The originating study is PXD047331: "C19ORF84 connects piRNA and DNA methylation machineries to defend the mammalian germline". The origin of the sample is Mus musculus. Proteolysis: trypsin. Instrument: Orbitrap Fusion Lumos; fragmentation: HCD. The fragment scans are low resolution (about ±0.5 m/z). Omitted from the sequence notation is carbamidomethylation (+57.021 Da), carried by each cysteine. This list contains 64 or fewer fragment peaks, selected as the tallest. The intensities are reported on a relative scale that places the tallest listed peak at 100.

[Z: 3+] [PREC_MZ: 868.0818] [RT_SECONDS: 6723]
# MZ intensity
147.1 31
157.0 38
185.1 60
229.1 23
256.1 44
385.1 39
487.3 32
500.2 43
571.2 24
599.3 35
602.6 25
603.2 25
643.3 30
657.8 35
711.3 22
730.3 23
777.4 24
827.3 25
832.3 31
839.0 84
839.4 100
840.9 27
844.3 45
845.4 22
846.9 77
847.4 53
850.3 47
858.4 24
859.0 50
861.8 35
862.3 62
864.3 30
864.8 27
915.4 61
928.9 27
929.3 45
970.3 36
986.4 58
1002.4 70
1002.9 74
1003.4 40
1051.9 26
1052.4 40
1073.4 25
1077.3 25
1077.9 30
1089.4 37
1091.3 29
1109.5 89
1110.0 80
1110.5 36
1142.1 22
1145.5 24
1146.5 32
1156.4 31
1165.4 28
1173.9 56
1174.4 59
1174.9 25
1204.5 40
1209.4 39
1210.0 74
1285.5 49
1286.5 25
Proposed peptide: SPAEDVM[Oxidation]ETDLLEGLAANQDRPSK
Confidence in the match: confident, 99%
Modifications: oxidation on M7 | Elemental formula: C107H176N30O43S | Calculated monoisotopic mass: 2601.2228 Da | Mass error: +0.3 ppm | Intensity explained: 48% | Peptide ends: one end was not made by the enzyme
Assignments: y1 147.1 | a2 157.0 | b2 185.1 | b3 256.1 | b4 385.1 | y4 487.3 | b5 500.2 | a6 571.2 | b6 599.3 | y12(2+) 643.3 | y6 730.3 | y7-17 827.3 | y7 or b16(2+) 844.3 | precursor-18(3+) 862.3 | y16(2+) 864.3 | y8 915.4 | y17(2+) 929.3 | y9 986.4 | y18(2+) 1002.9 | y19(2+) 1052.4 | b10-18 1073.4 | b10 1091.3 | y20(2+) 1109.5 | y11 1156.4 | y21(2+) 1174.4 | b11 1204.5 | y22(2+) 1210.0 | y12 1285.5 | y12 isotope 1286.5